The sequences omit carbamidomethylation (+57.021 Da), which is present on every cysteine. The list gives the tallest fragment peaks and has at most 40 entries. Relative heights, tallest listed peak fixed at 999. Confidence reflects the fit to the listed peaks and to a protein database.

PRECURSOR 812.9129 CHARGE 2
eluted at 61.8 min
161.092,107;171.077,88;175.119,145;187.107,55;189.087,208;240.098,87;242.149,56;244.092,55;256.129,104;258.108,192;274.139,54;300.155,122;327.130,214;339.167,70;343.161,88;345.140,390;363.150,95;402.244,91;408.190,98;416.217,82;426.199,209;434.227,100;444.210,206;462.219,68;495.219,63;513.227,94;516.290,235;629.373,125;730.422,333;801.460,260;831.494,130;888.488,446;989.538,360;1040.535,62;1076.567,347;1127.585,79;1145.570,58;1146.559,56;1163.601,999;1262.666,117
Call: TSSSVSSTSATINGGLR
Est. probability: 0.99
Modified residues: none
Chemical formula: C64H113N21O28
Theoretical neutral mass: 1623.8064 Da
Precursor error: +3.0 ppm
Matched intensity: 76%
Backbone bonds with an ion: 12 of 16
Protein: Villin-like protein (VILL, O15195)
Organism: Homo sapiens
Explained peaks:
mz,ion
175.119,y1
402.244,y4
516.290,y5
629.373,y6
730.422,y7
801.460,y8
888.488,y9
989.538,y10
1076.567,y11
1163.601,y12
1262.666,y13
189.087,b2
363.150,b4
462.219,b5
171.077,b2-H2O
258.108,b3-H2O
345.140,b4-H2O
444.210,b5-H2O
161.092,a2
434.227,a5
187.107,int SV
256.129,int SSV-H2O
274.139,int SSV

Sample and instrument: Sample origin: Homo sapiens. Sample details: material: colorectal tissue, microdissected cells (FFPE); clinical group: adenoma. Cleavage enzyme: trypsin. Fragmented by HCD.